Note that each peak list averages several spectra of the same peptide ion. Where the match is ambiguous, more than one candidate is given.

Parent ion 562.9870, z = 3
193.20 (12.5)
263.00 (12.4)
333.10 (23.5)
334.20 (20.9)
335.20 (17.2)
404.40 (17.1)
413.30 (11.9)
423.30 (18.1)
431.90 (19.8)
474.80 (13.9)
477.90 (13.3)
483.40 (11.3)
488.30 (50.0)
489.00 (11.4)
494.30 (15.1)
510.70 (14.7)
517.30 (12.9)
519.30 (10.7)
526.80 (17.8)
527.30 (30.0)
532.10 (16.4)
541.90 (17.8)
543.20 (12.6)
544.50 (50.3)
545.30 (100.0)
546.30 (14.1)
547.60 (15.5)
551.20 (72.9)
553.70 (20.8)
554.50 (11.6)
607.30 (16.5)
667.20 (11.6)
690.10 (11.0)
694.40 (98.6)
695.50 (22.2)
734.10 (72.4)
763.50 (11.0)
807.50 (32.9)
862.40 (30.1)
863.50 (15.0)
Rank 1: GYSFVINVLSIALYK (confident, 99%)
Formula: C82H127N17O21 | Calculated mass: 1685.9392 Da | Protein: Squalene epoxidase erg1 (erg1, Q9C1W3) | Taxon: Schizosaccharomyces pombe | Residues whose order the peaks leave open: G1-Y2, S3-I6, N7-V8, L13-K15
Peak labels: 694.40 y6; 734.10 y13++; 488.30 b9-H2O++; 807.50 y7; 862.40 b8-H2O; 695.50 y6 M+1; 431.90 b8-H2O++; 423.30 y3; 404.40 y7++; 607.30 y5; 494.30 y4; 863.50 b8-H2O M+1; 510.70 y9++; 667.20 b6

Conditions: Derived from Schizosaccharomyces pombe. The fragmentation method was CID. Fragment m/z values are accurate only to about 0.5.